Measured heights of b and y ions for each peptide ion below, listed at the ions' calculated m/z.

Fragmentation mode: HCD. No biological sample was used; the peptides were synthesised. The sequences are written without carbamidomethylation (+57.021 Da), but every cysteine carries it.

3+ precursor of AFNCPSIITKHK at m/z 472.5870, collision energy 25
147.113 3 y1
219.113 23 b2
257.161 1 y4++
284.172 5 y2
313.703 2 y5++
333.156 3 b3
370.245 1 y6++
412.267 2 y3
413.761 1 y7++
462.287 26 y8++
493.186 2 b4
513.314 8 y4
542.303 29 y9++
599.324 100 y10++
626.398 7 y5
635.324 1 b11++
672.858 13 y11++
677.271 1 b6
739.482 2 y6
790.355 1 b7
826.515 2 y7
923.567 21 y8
1083.598 1 y9

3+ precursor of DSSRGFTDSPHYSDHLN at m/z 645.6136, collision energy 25
133.061 16 y1
246.145 20 y2
383.204 3 y3
443.196 16 y7++
491.723 12 y8++
535.239 34 y9++
585.263 4 y5
594.257 18 b11++
675.789 5 b12++
719.305 5 b13++
748.326 10 y6
751.337 3 b7
776.819 40 b14++
845.348 100 b15++
866.364 31 b8
885.385 4 y7
953.396 7 b9

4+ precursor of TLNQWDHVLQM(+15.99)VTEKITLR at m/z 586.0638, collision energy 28
175.119 4 y1
215.139 16 b2
329.182 1 b3
389.251 1 y3
502.335 3 y4
528.636 1 y13+++
566.978 2 y14+++
617.845 1 y10++
629.005 9 y15+++
630.430 2 y5
671.691 6 y16+++
674.387 6 y11++
691.830 1 b11++
709.705 100 y17+++
723.921 4 y12++
741.364 1 b12++
747.400 10 y18+++
759.472 2 y6
792.451 2 y13++
849.964 4 y14++
860.520 4 y7
943.004 6 y15++